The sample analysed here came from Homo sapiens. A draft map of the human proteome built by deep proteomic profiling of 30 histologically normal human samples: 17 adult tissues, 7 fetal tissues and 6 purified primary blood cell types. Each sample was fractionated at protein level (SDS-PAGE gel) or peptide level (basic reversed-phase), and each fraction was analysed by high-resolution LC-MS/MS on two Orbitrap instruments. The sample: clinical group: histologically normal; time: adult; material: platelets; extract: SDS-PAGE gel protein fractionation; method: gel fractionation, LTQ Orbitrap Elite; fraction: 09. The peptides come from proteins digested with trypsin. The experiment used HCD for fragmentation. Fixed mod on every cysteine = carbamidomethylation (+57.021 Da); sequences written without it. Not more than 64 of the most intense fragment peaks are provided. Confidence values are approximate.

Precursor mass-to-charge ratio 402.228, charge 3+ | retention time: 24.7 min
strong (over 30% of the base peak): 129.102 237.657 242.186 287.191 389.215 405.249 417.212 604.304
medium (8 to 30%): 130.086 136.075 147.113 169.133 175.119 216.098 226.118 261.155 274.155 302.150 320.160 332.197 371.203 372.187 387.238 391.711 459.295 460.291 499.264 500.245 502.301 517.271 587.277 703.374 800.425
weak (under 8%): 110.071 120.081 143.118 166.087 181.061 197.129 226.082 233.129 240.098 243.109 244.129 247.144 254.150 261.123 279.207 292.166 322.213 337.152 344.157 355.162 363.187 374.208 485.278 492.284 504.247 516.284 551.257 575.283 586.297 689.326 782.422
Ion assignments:
- y1-H2O, 129.102
- y1-NH3, 130.086
- imm(Y), 136.075
- y1, 147.113
- int PV-CO, 169.133
- int PV, 197.129
- int SQ, 216.098
- int YP-CO, 233.129
- b2, 242.186
- int QN, 243.109
- y2-NH3, 244.129
- int YP, 261.123
- y2, 261.155
- int KY, 292.166
- int SQQ, 344.157
- y3-H2O, 371.203
- y3-NH3, 372.187
- b3-H2O, 387.238
- y3, 389.215
- y7-H2O 2+, 391.711
- b3, 405.249
- b4-NH3, 485.278
- y4-H2O, 499.264
- y4-NH3, 500.245
- b4, 502.301
- y4, 517.271
- y5-H2O, 586.297
- y5-NH3, 587.277
- y5, 604.304
- y6, 703.374
- y7, 800.425
Likeliest peptide: LKYPVSQQNK
Confidence in the match: 99%
Molecular formula: C54H89N15O16; Share of listed intensity explained: 63%; Bonds covered: 8 of 9; Protein match: Tyrosine-protein kinase BTK (BTK, Q06187); Protein positions: 373-382; Protein's organism: Homo sapiens; Stretches of unproven order: L1-K2